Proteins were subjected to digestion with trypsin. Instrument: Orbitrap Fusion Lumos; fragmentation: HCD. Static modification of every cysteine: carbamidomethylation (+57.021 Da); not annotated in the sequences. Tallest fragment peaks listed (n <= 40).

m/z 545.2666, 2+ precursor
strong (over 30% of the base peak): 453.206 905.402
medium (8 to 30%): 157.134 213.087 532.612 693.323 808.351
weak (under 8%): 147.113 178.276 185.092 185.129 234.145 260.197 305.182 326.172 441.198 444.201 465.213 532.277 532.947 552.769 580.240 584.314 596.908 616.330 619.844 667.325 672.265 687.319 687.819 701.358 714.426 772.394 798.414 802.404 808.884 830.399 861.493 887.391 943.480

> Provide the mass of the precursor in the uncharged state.
1088.519 Da, found by subtracting 1.00728 from the m/z and multiplying the difference by 2.

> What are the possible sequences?
AIPDLDCASK (0.99)

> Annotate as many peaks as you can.
453.21 y8++, 905.40 y8, 808.35 y7, 157.13 a2, 693.32 y6, 213.09 int(PD), 580.24 y5, 465.21 y4, 147.11 y1, 185.13 b2, 185.09 int(PD-CO), 441.20 int(PDLD), 444.20 y8-H2O++, 326.17 int(IPD), 672.27 int(PDLDCA), 234.15 y2, 305.18 y3, 887.39 y8-H2O

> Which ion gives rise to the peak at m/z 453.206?
At m/z 453.206 the ion is y8++, which denotes the last 8 residues (PDLDCASK), charge 2+.

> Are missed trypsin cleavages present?
No site was missed.